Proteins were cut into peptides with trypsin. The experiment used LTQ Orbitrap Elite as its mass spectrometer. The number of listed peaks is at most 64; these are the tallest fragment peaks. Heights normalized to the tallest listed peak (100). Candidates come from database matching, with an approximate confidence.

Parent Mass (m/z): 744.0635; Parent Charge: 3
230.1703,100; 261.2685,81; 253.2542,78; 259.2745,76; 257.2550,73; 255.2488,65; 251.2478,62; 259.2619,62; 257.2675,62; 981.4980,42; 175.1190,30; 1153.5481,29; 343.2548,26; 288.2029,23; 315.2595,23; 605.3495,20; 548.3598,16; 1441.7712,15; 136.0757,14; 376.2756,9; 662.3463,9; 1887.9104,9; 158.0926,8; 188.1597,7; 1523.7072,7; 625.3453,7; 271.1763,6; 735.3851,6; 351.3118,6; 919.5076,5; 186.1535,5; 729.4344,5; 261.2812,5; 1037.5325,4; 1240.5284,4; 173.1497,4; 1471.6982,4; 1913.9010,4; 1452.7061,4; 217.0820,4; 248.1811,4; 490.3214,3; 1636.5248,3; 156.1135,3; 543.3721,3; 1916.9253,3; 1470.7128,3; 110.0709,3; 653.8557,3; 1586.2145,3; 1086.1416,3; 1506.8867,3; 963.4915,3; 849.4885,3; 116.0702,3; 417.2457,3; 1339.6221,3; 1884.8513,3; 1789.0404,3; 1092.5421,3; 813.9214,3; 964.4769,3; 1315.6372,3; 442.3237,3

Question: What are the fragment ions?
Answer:
- immonium Y, 136.08
- y1-17, 158.09
- y1, 175.12
- whole tag, 230.17
- y2-17, 271.18
- y2, 288.20
- a1, 315.26
- b1, 343.25
- y3, 417.25
- b2, 490.32
- b3, 605.35
- b7^2+, 625.35
- b8^2+, 653.86
- y6, 662.35
- b9^2+, 735.39
- y9-18, 963.49
- y9-17, 964.48
- y9, 981.50
- y11, 1153.55

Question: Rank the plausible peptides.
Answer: (tmt)-IFDK(tmt)DGN(deam)GYVSASELR
Estimated confidence: firm
Other contenders: none in contention